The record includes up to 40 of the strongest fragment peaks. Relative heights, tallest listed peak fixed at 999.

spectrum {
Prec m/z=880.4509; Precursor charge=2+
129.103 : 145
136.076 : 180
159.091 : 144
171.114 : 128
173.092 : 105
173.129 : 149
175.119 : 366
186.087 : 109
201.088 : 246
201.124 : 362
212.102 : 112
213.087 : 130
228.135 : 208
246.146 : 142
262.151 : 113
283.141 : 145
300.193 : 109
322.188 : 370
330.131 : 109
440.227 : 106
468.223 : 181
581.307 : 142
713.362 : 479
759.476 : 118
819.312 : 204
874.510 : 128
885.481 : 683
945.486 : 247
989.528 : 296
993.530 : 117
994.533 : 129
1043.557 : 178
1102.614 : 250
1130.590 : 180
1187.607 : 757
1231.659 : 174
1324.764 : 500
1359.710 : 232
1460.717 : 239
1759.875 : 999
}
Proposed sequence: SLVSWGSGTPEATLAQR [high]
Modified residues: none
Error: -1.6 ppm
Intensity explained: 33%
Protein match: Uncharacterized protein (SRIMR7_07370, A0ABY3YVA9)
Observed mass: 1758.887 Da
Order not fixed by the main ion series: S1-L2, S4-W5, G8-T9, P10-Q16
Peak labels: 1187.607 [y12]; 885.481 [y8]; 175.119 [y1]; 201.124 [b2]; 1460.717 [y14]; 1130.590 [y11]; 1043.557 [y10]; 173.129 [a2]; 159.091 [imm(W)]; 300.193 [b3]

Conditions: The analysed material came from Streptomyces rimosus subsp. rimosus. Sample conditions: material: cells. Protease used: trypsin. Acquisition instrument: Q Exactive HF. Where isotope peaks gave a fragment's charge, it was converted to its singly charged m/z.